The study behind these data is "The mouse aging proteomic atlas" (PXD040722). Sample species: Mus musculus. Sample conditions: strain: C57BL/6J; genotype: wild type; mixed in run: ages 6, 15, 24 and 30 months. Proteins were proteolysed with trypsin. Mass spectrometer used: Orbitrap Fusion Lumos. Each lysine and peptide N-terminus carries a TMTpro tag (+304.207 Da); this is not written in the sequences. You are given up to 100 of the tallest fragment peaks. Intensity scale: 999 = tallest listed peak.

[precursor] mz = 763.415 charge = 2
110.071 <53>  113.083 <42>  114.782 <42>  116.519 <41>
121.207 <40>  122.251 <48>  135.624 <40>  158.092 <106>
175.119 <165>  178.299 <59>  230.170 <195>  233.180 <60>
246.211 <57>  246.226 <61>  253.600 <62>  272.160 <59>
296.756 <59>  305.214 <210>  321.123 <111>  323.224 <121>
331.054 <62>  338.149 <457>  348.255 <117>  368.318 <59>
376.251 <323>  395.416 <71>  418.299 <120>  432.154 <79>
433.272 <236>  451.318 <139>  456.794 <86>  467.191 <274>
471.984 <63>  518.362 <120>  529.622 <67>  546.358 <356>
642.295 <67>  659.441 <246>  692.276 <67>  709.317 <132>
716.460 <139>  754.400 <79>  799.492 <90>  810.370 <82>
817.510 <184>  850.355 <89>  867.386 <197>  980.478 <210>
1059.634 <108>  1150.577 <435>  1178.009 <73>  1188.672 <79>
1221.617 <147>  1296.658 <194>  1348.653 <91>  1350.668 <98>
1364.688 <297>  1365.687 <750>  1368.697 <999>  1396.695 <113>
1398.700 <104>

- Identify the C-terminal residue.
  That is arginine (R).

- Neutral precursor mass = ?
  (m/z − 1.00728) × 2 = 1524.815 Da.

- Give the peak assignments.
  175.12	y1
338.15	y2
467.19	y3
709.32	y5
810.37	y6
867.39	y7
980.48	y8
1150.58	y10
376.25	b1
433.27	b2
546.36	b3
659.44	b4
716.46	b5
817.51	b6
1059.63	b8
1188.67	b9
158.09	y1-NH3
321.12	y2-NH3
850.36	y7-NH3
799.49	b6-H2O
348.26	a1
518.36	a3
272.16	LGT internal
305.21	whole tag

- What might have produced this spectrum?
  1. AGLLGTLEEM(diox)R 90%

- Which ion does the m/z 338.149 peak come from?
  m/z 338.149, ion y2, the last 2 residues (MR), charge 1+.

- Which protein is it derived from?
  Myosin-3 (Myh3, P13541), residues 768 to 778 (not unique: other genes encoding it, 1).